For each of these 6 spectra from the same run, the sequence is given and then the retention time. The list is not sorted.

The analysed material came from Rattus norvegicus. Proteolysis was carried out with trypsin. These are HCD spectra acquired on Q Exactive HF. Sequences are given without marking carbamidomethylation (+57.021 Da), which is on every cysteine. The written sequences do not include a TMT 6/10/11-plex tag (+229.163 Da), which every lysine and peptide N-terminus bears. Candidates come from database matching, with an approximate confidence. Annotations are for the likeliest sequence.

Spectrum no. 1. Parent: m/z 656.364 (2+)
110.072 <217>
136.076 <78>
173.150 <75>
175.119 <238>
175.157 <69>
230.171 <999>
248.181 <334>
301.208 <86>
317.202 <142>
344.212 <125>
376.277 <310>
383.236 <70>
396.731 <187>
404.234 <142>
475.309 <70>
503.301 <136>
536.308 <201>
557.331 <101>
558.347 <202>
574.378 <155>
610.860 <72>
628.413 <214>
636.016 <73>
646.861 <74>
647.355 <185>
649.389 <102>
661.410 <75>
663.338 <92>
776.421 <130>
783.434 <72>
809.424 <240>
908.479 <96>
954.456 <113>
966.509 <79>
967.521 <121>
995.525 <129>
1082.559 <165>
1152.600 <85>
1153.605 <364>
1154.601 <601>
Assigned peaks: 376.277: y1, 536.308: y2, 649.389: y3, 809.424: y4, 908.479: y5, 995.525: y6, 317.202: b1, 404.234: b2, 503.301: b3, 663.338: b4, 776.421: b5, 475.309: a3, 647.355: parent-H2O++, 230.171: intact tag
Putative IDs:
* SSVCICK	confident, 99%
Recorded at 26.3 min

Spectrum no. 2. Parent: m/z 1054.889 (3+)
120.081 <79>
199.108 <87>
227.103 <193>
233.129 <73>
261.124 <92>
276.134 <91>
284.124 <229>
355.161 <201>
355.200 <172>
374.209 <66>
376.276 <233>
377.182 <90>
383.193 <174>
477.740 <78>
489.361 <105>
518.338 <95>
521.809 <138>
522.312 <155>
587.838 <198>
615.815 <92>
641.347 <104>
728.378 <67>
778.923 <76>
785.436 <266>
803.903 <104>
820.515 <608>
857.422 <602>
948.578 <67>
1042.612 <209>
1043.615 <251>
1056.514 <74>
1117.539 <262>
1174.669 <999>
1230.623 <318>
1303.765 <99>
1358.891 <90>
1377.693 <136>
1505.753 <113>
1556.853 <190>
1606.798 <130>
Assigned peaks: 376.276: y1, 489.361: y2, 820.515: y5, 948.578: y6, 1174.669: y8, 587.838: y8++, 1556.853: y12, 641.347: b5, 728.378: b6, 857.422: b7, 1117.539: b9, 1230.623: b10, 1377.693: b11, 1505.753: b12, 1606.798: b13, 199.108: internal TP, 227.103: internal PE, 233.129: internal PY-CO, 261.124: internal PY, 276.134: internal FQ, 284.124: internal GPE, 355.161: internal PEQ, 374.209: internal PYI, 377.182: internal FQT, 383.193: internal PEGV, 120.081: Imm-F
Putative IDs:
* GAGPESEPYIFQTPEGVPEQPSFLK	confident, 99%
Recorded at 48.9 min

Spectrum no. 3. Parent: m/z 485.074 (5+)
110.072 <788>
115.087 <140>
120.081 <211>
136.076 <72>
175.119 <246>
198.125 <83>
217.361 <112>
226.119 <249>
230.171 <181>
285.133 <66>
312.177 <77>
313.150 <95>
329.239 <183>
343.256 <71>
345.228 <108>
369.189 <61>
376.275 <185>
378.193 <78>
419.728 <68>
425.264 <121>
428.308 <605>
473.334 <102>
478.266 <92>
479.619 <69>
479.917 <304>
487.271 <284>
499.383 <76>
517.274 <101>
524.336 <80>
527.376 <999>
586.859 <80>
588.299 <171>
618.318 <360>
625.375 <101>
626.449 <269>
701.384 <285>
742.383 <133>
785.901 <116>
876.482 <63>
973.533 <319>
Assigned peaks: 175.119: y1, 312.177: y2, 425.264: y3, 524.336: y4, 625.375: y5, 876.482: y8, 973.533: y9, 487.271: y9++, 742.383: y13++, 785.901: y14++, 329.239: b1, 428.308: b2, 527.376: b3, 626.449: b4, 478.266: y9-H2O++, 499.383: a3, 198.125: internal PQ-CO, 226.119: internal PQ, 285.133: internal FH, 313.150: internal PQS, 110.072: Imm-H, 120.081: Imm-F, 230.171: intact tag
Putative IDs:
* VVVVPQSPEFHPGGHTVIHR	confident, 99%
Recorded at 31.9 min

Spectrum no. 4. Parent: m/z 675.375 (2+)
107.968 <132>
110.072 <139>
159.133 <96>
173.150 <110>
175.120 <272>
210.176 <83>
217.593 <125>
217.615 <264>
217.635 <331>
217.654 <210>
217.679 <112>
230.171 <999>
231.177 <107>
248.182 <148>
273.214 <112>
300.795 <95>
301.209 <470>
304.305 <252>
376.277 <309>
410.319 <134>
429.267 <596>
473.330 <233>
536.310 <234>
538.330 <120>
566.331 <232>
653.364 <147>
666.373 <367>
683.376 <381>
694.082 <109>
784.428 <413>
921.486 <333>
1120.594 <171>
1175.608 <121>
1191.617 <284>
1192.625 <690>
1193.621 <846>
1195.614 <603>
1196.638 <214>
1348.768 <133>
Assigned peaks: 376.277: y1, 536.310: y2, 683.376: y3, 784.428: y4, 921.486: y5, 301.209: b1, 429.267: b2, 566.331: b3, 273.214: a1, 538.330: a3, 666.373: parent-H2O++, 110.072: Imm-H, 230.171: intact tag
Putative IDs:
* AQHTFCK	confident, 99%
Recorded at 16.4 min

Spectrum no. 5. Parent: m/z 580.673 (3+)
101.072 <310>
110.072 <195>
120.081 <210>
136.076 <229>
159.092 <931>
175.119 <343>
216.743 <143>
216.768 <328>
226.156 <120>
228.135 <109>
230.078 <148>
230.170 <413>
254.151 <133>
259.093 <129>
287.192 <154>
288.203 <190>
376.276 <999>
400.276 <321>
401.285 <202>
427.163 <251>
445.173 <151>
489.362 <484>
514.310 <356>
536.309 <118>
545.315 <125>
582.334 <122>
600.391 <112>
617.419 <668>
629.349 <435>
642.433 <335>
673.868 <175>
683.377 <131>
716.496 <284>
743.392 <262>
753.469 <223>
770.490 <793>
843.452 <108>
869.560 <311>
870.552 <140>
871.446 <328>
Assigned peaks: 175.119: y1, 288.203: y2, 401.285: y3, 642.433: y5, 770.490: y6, 869.560: y7, 287.192: b1, 400.276: b2, 514.310: b3, 629.349: b4, 743.392: b5, 871.446: b6, 753.469: y6-NH3, 843.452: a6, 101.072: Imm-Q, 230.170: intact tag
Putative IDs:
* GLNDNQVQQLLLR	confident, 99%
Recorded at 46.3 min

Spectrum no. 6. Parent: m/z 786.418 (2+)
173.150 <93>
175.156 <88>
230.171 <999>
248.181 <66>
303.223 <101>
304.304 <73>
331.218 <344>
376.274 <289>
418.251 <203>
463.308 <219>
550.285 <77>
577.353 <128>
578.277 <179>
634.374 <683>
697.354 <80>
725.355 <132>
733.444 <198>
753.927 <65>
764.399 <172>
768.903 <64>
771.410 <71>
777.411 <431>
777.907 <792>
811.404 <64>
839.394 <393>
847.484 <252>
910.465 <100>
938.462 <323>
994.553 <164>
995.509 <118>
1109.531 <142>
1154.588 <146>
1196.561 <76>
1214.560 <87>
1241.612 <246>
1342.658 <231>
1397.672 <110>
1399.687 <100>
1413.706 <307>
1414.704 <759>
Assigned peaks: 376.274: y1, 463.308: y2, 577.353: y3, 634.374: y4, 733.444: y5, 847.484: y6, 994.553: y7, 1154.588: y8, 1241.612: y9, 331.218: b1, 418.251: b2, 578.277: b3, 725.355: b4, 839.394: b5, 938.462: b6, 1109.531: b8, 1196.561: b9, 303.223: a1, 550.285: a3, 697.354: a4, 811.404: a5, 910.465: a6, 777.411: parent-H2O++, 777.907: parent-NH3++, 230.171: intact tag
Putative IDs:
* TSCFNVGNSK	confident, 99%
Recorded at 27.3 min